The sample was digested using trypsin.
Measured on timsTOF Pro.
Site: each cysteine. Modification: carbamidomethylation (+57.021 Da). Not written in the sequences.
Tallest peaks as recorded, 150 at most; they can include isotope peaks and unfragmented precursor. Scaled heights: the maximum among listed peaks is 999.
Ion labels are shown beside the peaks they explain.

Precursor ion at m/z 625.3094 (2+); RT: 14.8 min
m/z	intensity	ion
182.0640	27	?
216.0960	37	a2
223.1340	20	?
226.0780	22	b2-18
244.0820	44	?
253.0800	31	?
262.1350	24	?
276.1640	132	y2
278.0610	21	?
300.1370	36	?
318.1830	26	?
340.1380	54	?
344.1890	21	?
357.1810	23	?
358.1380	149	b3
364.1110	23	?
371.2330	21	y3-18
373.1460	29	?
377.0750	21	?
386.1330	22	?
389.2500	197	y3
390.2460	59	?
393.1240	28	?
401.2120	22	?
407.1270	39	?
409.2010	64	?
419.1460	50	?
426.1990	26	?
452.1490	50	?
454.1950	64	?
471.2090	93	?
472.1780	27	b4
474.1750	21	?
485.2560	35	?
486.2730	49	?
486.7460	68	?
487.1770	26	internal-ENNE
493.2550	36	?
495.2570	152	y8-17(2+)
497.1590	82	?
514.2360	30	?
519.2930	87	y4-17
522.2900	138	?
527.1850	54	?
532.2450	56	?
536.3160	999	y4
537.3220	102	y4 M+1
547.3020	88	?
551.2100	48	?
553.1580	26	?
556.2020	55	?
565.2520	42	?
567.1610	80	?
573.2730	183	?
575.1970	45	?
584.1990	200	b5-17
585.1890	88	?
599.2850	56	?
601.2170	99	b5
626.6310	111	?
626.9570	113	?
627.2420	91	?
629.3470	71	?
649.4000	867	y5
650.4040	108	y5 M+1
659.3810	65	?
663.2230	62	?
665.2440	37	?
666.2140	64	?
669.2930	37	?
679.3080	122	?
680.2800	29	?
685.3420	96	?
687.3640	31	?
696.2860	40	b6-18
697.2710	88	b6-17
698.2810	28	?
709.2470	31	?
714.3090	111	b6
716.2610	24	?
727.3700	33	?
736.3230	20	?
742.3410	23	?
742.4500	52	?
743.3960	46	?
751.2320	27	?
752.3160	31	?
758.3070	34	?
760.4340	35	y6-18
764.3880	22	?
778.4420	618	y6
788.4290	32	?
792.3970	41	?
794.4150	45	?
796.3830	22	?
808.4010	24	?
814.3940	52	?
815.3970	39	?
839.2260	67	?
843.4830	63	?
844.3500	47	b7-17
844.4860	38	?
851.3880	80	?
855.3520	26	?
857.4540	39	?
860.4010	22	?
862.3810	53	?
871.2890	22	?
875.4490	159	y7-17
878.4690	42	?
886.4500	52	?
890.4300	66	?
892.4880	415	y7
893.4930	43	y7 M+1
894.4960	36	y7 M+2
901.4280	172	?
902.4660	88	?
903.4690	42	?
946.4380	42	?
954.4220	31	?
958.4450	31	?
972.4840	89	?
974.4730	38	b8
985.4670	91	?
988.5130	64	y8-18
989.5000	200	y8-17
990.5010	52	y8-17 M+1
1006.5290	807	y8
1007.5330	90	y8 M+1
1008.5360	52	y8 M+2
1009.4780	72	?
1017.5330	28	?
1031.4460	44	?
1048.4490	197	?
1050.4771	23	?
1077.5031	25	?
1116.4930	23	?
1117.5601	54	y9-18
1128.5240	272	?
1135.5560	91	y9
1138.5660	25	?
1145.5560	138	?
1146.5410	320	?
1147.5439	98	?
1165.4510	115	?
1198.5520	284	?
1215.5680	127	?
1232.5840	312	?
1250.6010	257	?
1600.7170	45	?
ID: NENNEIFITR (confidence 99%)
Modifications: none; Theoretical neutral mass: 1248.6099 Da; Precursor mass error: -4.5 ppm; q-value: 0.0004; Measured neutral mass: 1248.604 Da; Stretches of unproven order: T9-R10